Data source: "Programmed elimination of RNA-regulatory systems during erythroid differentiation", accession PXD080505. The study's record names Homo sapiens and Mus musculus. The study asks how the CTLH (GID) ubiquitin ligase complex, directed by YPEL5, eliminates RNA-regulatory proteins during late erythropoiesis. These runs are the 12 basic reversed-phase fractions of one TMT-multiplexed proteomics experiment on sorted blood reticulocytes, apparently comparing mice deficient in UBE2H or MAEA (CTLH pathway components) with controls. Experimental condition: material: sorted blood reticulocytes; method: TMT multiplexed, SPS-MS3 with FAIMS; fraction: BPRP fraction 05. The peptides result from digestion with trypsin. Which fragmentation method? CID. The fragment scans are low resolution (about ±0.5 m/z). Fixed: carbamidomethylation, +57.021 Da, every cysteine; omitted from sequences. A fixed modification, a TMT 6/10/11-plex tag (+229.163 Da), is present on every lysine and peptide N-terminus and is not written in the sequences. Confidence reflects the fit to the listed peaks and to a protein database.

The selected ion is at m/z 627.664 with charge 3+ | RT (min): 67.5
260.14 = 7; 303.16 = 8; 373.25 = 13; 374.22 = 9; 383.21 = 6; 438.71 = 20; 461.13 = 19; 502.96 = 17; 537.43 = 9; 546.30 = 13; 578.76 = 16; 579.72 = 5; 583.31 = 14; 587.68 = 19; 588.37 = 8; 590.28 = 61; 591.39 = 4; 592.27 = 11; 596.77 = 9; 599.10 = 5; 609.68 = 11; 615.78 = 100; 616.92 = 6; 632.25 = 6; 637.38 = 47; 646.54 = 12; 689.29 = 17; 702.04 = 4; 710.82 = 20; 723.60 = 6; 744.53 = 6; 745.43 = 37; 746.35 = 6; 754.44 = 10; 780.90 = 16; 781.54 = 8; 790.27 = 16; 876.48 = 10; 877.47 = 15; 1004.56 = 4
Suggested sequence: TVAMLMQSTVESAQR
Match confidence: near certain, 99%
Not ruled out: none in contention
PTMs: only the fixed ones
Calculated mass: 1879.9699 Da
Explained intensity: 61%
Cleavages seen: 10 of 14
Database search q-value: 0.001
From protein: C-1-tetrahydrofolate synthase, cytoplasmic (Mthfd1, Q922D8)
Protein positions: 279-293
Organism: Mus musculus
Peptide ends: one end was not made by the enzyme
Residues whose order the peaks leave open: T1-M4, Q14-R15
Labelled peaks: 303.16 (y2); 373.25 (b5++); 374.22 (y3); 461.13 (y4); 502.96 (b7++); 537.43 (b8-H2O++); 546.30 (b8++); 590.28 (y5); 591.39 (y5 13C); 596.77 (b9++); 632.25 (b4); 637.38 (b10-H2O++); 646.54 (b10++); 689.29 (y6); 702.04 (b11-H2O++); 710.82 (b11++); 745.43 (b5); 746.35 (b5 13C); 754.44 (b12++); 780.90 (b13-H2O++); 790.27 (y7 or b13++); 876.48 (b6); 877.47 (y8); 1004.56 (b7)